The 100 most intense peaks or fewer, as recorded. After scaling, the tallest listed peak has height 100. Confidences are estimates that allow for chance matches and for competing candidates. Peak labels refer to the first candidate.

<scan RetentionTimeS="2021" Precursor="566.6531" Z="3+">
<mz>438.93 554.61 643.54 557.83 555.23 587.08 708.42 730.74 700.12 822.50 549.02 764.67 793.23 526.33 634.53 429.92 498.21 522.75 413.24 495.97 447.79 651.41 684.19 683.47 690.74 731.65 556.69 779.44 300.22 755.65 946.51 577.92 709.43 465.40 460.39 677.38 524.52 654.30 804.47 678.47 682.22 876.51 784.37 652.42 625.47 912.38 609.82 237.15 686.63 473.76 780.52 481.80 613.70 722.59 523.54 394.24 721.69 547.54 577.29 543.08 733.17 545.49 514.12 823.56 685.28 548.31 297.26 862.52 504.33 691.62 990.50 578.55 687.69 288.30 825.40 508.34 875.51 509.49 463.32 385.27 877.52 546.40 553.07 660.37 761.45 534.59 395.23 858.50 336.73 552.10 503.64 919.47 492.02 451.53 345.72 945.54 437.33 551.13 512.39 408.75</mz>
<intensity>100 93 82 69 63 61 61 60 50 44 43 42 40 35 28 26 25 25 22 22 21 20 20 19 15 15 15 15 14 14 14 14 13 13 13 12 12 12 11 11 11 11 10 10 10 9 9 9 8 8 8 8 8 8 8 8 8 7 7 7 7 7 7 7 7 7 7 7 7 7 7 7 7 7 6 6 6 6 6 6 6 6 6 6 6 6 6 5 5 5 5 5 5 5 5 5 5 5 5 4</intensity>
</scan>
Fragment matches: y4 = 463.32; y6 +ST = 651.41; y7 +G = 708.42; y8 +A = 779.44; y9 +P = 876.51; y9^2 = 438.93; y11^2 +PA = 522.75; y12^2 +K = 587.08; y13^2 +L = 643.54; y14^2 +L = 700.12; y15^2 +E = 764.67; y16^2 +G = 793.23; b3 +LGE = 300.22; b4 +L = 413.24; b5 +L = 526.33; b6 +K = 654.30; b8 +PA = 822.50; b9 +P = 919.47; b9^2 = 460.39; b10^2 +A = 495.97; b11^2 +G = 524.52; y10-H2O^2 = 465.40; y12-H2O^2 = 577.92; y13-H2O^2 = 634.53; b5-H2O = 508.34; b8-H2O = 804.47; y6 M+1 = 652.42; y7 M+1 = 709.43; y8 M+1 = 780.52; b8 M+1 = 823.56; y9 M+1 = 877.52
Suggested sequence: LGELLKPAPAGSTQTSK
Confidence: 0.99
Lower-ranked matches: none
Molecular formula: C74H128N20O25
Calculated monoisotopic mass: 1696.9359 Da
Error: +0.9 ppm
Bonds covered: 11 of 16
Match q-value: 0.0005
Neutral mass: 1696.937 Da

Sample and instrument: Sample source (organism): Magallana gigas. Enzyme: trypsin. Fragmentation technique: CID. Fragment masses are of low resolution, good to about 0.5 m/z.